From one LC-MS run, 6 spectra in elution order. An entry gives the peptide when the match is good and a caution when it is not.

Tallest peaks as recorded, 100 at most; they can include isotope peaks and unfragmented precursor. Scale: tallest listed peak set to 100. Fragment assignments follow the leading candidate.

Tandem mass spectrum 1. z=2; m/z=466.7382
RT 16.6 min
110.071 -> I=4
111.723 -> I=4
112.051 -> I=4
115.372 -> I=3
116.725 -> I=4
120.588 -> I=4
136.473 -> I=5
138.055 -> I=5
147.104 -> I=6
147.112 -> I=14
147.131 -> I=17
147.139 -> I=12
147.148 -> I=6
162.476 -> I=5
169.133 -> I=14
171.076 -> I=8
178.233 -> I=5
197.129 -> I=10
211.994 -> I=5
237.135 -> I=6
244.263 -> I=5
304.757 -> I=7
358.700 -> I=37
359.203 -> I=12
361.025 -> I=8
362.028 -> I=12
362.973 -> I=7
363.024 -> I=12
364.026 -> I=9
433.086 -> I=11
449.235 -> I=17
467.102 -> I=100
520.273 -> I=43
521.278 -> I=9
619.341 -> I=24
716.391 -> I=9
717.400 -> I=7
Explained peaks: y1 147.112; y4 449.235; y5 520.273; y6 619.341; y7 716.391; y7²⁺ 358.700; int(PV-CO) 169.133; int(PV) 197.129; y7²⁺ iso1 359.203; y5 iso1 521.278; y7 iso1 717.400
Putative peptide: ESPVASQSK (confidence 99%)
Precursor mass error: +0.8 ppm
Matched intensity: 42%
Termini: one end was not made by the enzyme

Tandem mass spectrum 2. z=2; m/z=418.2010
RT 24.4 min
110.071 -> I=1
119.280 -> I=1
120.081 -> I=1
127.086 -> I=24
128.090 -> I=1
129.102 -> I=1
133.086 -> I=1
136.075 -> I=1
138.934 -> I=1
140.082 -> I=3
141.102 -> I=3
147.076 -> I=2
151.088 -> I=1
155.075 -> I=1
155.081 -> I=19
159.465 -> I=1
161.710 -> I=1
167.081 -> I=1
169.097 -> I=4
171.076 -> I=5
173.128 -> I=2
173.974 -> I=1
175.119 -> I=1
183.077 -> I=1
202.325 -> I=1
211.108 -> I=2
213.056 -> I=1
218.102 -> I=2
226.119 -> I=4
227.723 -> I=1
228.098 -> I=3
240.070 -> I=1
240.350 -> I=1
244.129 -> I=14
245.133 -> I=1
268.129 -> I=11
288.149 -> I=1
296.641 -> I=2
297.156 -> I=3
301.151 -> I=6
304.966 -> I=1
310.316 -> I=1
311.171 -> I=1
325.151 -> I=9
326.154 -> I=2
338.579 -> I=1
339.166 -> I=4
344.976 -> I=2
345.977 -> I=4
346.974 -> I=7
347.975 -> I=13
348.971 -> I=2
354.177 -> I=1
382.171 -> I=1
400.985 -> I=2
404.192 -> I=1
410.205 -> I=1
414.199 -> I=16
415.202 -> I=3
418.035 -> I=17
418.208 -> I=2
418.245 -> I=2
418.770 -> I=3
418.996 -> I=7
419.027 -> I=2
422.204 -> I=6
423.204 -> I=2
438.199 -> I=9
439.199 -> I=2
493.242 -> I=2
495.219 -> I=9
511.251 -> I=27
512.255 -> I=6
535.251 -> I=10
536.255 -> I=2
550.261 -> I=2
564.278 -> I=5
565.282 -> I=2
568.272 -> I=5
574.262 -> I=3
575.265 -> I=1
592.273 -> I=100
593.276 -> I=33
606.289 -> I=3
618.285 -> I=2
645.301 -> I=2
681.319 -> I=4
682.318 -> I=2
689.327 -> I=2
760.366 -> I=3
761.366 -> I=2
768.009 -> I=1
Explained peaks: no assignments
Putative peptide: no peptide assigned

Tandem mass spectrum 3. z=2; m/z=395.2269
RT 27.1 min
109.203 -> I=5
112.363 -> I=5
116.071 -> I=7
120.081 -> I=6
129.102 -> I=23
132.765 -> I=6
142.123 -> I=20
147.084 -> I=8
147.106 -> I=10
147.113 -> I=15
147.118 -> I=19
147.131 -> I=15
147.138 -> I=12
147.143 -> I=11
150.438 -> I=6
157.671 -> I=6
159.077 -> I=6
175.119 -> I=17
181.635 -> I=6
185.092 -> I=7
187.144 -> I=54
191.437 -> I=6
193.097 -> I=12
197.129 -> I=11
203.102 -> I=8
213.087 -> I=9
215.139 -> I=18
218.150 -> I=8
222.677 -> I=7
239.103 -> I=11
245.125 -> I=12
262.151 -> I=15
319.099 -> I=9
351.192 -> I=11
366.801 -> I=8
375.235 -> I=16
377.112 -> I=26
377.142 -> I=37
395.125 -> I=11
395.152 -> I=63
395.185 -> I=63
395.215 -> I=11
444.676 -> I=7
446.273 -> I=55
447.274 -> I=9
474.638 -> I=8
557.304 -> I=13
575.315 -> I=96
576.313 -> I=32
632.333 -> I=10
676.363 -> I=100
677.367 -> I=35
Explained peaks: y1 175.119; y2 262.151; y3 375.235; y4 446.273; y5 575.315; y6 676.363; b2 215.139; y2-NH3 245.125; y5-H2O 557.304; b2-H2O 197.129; a2 187.144; y4 iso1 447.274; y5 iso1 576.313; y6 iso1 677.367
Putative peptide: ITEAISR (confidence 99%)
Precursor mass error: +0.0 ppm
Matched intensity: 48%
Termini: one end was not made by the enzyme

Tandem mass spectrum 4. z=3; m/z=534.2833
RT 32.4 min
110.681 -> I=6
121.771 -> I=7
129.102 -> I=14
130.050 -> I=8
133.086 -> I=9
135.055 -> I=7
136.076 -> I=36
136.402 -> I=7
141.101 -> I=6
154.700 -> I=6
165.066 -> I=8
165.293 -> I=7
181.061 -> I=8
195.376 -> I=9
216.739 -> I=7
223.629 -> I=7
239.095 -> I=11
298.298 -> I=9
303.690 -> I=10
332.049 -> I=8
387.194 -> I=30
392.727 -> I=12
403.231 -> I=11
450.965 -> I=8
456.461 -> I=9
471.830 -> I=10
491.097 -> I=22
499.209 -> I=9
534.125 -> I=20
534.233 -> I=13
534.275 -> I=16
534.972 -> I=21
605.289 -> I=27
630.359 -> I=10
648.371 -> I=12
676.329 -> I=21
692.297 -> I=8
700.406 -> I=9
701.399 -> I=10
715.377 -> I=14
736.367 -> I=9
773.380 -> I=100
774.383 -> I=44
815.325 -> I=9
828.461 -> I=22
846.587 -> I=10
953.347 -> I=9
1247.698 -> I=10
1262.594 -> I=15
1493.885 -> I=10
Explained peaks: y3 403.231; y5 605.289; y6 676.329; y7 773.380; y7²⁺ 387.194; y11 1262.594; b6 700.406; b7 828.461; y1-H2O 129.102; int(PKPTYQ) 715.377; immonium Y 136.076; y7 iso1 774.383
Putative peptide: LPKPTYQPASDQQK (confidence 45%) or IPKPTYQPASDQQK (confidence 45%)
The I/L forms fit the peaks equally well.

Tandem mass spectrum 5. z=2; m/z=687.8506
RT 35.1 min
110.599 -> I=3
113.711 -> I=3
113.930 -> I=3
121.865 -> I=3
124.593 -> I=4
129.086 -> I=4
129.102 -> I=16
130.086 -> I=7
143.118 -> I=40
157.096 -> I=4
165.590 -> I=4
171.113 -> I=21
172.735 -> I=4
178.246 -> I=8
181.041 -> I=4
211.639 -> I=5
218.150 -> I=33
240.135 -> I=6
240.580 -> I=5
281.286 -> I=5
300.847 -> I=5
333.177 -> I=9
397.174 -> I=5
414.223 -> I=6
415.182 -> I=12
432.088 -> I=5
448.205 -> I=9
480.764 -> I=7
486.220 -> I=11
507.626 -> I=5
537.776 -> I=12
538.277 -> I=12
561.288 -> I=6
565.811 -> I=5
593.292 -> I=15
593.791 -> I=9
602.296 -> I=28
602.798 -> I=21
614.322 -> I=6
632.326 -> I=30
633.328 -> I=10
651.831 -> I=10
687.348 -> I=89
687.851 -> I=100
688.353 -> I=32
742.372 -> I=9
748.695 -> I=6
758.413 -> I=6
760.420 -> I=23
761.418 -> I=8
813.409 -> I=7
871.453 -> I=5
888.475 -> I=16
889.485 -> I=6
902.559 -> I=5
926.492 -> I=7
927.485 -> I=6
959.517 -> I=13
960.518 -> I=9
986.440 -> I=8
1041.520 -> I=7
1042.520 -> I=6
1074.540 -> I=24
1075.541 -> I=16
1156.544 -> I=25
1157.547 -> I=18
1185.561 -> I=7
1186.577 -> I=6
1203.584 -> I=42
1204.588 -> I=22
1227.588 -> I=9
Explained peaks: y2 218.150; y3 333.177; y4 448.205; y5 561.288; y6 632.326; y7 760.420; y8 888.475; y9 959.517; y10 1074.540; y10²⁺ 537.776; y11 1203.584; y11²⁺ 602.296; y12²⁺ 651.831; b2 171.113; b4 415.182; b5 486.220; b7 742.372; b8 813.409; b9 926.492; b10 1041.520; b11 1156.544; b12 1227.588; y1-H2O 129.102; y1-NH3 130.086; y8-NH3 871.453; y11-H2O²⁺ 593.292; b4-H2O 397.174; a2 143.118; p²⁺ 687.348; y10²⁺ iso1 538.277; y11-H2O²⁺ iso1 593.791; y11²⁺ iso1 602.798; y6 iso1 633.328; p²⁺ iso1 687.851; p²⁺ iso2 688.353; y7 iso1 761.418; y8 iso1 889.485; y9 iso1 960.518; b10 iso1 1042.520; y10 iso1 1075.541; b11 iso1 1157.547; y11 iso1 1204.588
Putative peptide: AVEDAQKALDDAK picked at isotope +1 (confidence 99%)
Matched intensity: 85%

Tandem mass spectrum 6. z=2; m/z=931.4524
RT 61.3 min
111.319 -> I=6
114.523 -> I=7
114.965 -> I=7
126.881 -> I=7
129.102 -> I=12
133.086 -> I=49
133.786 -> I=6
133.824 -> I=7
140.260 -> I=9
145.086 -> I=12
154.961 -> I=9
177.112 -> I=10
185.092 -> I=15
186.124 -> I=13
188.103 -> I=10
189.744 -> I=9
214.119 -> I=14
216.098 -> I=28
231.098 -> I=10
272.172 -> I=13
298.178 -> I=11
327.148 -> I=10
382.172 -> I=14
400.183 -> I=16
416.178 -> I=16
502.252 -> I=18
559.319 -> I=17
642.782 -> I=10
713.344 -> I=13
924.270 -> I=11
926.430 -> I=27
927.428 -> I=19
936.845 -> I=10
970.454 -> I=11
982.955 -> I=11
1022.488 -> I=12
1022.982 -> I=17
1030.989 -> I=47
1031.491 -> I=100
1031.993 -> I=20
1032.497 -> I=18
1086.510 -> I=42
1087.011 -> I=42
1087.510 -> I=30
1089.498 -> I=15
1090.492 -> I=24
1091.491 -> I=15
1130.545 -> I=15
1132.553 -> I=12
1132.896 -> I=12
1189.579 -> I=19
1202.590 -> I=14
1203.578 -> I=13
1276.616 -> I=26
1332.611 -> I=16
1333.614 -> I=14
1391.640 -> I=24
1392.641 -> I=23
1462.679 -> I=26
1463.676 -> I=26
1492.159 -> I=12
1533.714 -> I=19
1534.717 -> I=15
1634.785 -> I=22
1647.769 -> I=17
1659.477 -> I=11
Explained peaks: y8 926.430; y9 1089.498; y10 1202.590; b2 214.119; b4 416.178; a2 186.124; y8 iso1 927.428; y9 iso1 1090.492; y9 iso2 1091.491
Putative peptide: NVSDIELYSQTNGTYR picked at isotope +2 (confidence 70%)

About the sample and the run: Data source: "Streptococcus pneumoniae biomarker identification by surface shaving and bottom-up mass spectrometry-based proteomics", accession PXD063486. Sampled organism(s): Streptococcus pneumoniae. Recorded for this sample: strain: CCUG 17113; material: intact cells (surface-shaved peptides); medium: Columbia agar with 5% horse blood; time: 18 h (stationary phase); extract: trypsin surface shaving; method: Orbitrap Fusion Lumos, DDA. The digesting enzyme was trypsin.